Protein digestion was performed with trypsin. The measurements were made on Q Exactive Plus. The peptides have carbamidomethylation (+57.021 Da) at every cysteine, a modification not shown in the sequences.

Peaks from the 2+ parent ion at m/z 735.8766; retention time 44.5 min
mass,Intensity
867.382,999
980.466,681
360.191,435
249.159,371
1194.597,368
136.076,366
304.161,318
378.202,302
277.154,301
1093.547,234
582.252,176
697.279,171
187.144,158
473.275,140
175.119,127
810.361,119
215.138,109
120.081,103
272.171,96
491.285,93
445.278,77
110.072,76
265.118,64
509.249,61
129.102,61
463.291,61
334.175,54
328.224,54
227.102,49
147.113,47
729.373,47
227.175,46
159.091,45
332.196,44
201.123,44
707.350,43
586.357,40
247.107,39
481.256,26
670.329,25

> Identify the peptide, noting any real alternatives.
IYTILGIDYDER
Certainty: 0.99

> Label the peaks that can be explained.
y7 867.382, y8 980.466, b3-H2O 360.191, a2 249.159, y10 1194.597, imm. Y 136.076, y2 304.161, b3 378.202, b2 277.154, y9 1093.547, y4 582.252, y5 697.279, int(TI-CO) 187.144, b4-H2O 473.275, y1 175.119, y6 810.361, int(TI) 215.138, b4 491.285, int(YT) 265.118, a4 463.291, int(TIL) 328.224, int(IL) 227.175, b5-H2O 586.357, int(YT-H2O) 247.107, y11-H2O^2+ 670.329

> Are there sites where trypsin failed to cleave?
No site was missed.

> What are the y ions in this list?
y1, y2, y4, y5, y6, y7, y8, y9 and y10.